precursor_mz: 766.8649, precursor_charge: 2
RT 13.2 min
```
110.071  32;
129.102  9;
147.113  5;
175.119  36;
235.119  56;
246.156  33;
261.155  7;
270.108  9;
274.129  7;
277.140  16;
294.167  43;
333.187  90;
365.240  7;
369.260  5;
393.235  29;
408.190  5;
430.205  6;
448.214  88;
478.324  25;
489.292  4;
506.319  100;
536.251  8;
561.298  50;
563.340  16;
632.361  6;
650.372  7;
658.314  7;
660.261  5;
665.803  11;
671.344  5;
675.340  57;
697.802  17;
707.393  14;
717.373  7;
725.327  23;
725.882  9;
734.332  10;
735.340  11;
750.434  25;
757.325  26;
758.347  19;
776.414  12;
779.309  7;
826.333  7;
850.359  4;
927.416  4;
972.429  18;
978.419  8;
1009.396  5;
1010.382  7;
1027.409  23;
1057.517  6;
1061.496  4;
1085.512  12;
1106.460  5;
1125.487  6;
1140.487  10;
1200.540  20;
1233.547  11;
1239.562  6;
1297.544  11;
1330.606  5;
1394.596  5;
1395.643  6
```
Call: HRVIGSGC[Trioxidation]NLDSAR
Confidence in the match: strong
Other possibilities: n/a
PTMs: trioxidation on C8 | Calculated mass: 1531.7161 Da | Error: -0.6 ppm | Explained intensity: 70% | Taxon: Homo sapiens | Precursor neutral mass: 1531.715 Da | Residues whose order the peaks leave open: H1-R2
Ion assignments:
- 110.071: imm. H
- 175.119: y1
- 246.156: y2
- 277.140: b2-NH3
- 294.167: b2
- 333.187: y3
- 365.240: a3
- 369.260: internal RVI
- 393.235: b3
- 430.205: y4-H2O
- 448.214: y4
- 478.324: a4
- 489.292: b4-NH3
- 506.319: b4
- 561.298: y5
- 563.340: b5
- 632.361: b6-H2O
- 650.372: b6
- 658.314: y6-NH3
- 675.340: y6
- 707.393: b7
- 758.347: p-NH3++
- 826.333: y7
- 972.429: b9
- 1009.396: y10-H2O
- 1010.382: y10-NH3
- 1027.409: y10
- 1057.517: a10
- 1085.512: b10
- 1140.487: y11
- 1200.540: b11
- 1239.562: y12

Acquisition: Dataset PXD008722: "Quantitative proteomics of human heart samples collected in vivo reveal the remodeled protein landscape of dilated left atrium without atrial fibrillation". The material is from Homo sapiens. The sample: material: right atrium biopsy; clinical group: mitral valve regurgitation; fraction: 8. The proteins had been digested by trypsin. Spectra were acquired by HCD fragmentation; the instrument was Q Exactive.